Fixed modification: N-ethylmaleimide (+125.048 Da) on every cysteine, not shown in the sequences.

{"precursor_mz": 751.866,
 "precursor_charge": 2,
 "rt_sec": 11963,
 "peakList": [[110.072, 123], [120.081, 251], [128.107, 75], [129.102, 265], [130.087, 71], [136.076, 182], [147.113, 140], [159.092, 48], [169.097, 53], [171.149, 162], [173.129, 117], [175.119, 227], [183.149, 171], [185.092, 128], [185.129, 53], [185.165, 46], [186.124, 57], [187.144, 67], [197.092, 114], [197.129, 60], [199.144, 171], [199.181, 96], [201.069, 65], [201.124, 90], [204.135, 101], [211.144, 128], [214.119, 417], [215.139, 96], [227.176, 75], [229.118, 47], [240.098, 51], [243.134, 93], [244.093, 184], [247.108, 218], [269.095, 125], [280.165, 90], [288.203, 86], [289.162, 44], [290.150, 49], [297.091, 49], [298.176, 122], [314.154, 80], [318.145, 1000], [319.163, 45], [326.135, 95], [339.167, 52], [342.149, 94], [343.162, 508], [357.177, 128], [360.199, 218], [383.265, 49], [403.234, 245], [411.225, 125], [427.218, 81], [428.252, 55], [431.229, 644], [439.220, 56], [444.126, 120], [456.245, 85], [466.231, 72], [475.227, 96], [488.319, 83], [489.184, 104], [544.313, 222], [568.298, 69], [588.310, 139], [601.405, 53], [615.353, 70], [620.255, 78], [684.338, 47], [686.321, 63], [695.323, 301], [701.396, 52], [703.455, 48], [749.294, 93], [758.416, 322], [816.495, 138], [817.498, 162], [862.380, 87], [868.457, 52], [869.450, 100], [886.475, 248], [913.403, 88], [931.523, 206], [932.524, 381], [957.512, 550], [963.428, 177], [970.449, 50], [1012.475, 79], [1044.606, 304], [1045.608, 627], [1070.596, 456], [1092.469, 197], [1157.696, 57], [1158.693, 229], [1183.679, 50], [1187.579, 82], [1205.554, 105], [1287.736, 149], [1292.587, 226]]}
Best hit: LPSIETIENCMK (90%)
Theoretical neutral mass: 1501.7157 Da
Explained intensity: 16%
Cleavages seen: 9 of 11
Taxon: Drosophila melanogaster
Neutral mass: 1501.717 Da
Fragment ions: 147.113 is y1, 620.255 is y4, 749.294 is y5, 862.380 is y6, 963.428 is y7, 1092.469 is y8, 1205.554 is y9, 1292.587 is y10, 695.323 is y11++, 211.144 is b2, 298.176 is b3, 129.102 is y1-H2O, 130.087 is y1-NH3, 489.184 is y3-NH3, 686.321 is y11-H2O++, 280.165 is b3-H2O, 183.149 is a2
Probably mixed in: VNEILDNTLSLIR (2+), giving 175.119 is y1, 214.119 is b2, 288.203 is y2, 343.162 is b3, 456.245 is b4, 488.319 is y4, 601.405 is y5, 816.495 is y7, 931.523 is y8, 1044.606 is y9, 1157.696 is y10

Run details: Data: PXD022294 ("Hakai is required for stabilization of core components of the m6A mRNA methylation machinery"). The sample was taken from Drosophila melanogaster. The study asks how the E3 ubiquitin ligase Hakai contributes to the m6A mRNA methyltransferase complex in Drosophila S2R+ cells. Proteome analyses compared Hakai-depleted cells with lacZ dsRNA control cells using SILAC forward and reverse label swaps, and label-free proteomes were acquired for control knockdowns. Sample details: strain: S2R+; material: cells; genotype: control knockdown (lacZ dsRNA). Cleavage enzyme: trypsin. Fragment spectra were generated by HCD and measured on Q Exactive Plus.